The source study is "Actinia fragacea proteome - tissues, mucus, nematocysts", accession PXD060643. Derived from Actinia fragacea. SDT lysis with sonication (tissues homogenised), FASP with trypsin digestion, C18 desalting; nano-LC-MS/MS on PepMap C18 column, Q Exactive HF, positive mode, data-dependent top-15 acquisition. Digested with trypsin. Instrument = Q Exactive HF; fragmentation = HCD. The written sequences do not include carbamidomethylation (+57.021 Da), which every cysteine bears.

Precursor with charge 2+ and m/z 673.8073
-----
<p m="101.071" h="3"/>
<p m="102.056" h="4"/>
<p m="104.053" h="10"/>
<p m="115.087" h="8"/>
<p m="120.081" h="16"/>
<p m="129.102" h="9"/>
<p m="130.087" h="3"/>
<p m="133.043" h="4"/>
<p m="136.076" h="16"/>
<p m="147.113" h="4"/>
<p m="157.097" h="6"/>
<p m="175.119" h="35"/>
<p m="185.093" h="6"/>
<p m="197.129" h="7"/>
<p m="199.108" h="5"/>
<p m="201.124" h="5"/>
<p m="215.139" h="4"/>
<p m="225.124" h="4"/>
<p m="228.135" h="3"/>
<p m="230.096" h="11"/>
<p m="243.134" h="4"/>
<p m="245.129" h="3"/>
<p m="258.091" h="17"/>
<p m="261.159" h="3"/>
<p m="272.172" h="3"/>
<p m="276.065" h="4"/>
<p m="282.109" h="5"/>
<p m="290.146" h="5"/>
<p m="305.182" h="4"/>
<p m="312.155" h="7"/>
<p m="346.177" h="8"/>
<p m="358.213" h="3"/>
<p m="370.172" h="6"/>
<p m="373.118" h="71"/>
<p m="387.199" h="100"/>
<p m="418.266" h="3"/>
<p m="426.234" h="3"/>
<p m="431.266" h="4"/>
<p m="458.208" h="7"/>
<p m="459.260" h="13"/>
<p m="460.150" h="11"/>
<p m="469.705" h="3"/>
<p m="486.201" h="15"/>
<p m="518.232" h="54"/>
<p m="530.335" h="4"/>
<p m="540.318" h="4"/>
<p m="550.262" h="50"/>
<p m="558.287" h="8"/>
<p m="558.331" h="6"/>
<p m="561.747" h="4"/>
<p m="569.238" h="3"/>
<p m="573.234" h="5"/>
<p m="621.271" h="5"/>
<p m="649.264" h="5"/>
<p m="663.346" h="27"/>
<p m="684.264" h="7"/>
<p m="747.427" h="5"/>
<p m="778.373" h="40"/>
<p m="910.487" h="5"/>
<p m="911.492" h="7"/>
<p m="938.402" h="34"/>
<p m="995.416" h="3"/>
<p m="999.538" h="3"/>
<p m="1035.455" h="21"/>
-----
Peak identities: Imm-Q at 101.071, Imm-C(cam) at 133.043, Imm-Y at 136.076, internal SP-CO at 157.097, y1 at 175.119, internal SP at 185.093, a2 at 197.129, internal IS at 201.124, b2 at 225.124, internal PC-CO at 230.096, internal PC at 258.091, internal CD at 276.065, y2 at 290.146, b3 at 312.155, y3-NH3 at 370.172, internal PCD at 373.118, y3 at 387.199, internal ISPC at 458.208, internal SPCD at 460.150, y7 2+ at 469.705, internal PCDL at 486.201, y8 2+ at 518.232, y4 at 550.262, y9 2+ at 561.747, b5 at 569.238, internal PCDLY at 649.264, y5 at 663.346, b6 at 684.264, y6 at 778.373, y7 at 938.402, y8 at 1035.455
What it could be:
1. (-17.03)-QISPCDLYPDR - 0.99
Chemical formula: C58H87N15O20S | Precursor mass error: +2.1 ppm | Cleavages seen: 9 of 10 | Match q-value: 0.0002 | Source protein: Mucin-5AC-like (LOC116293413, A0A6P8HLS4)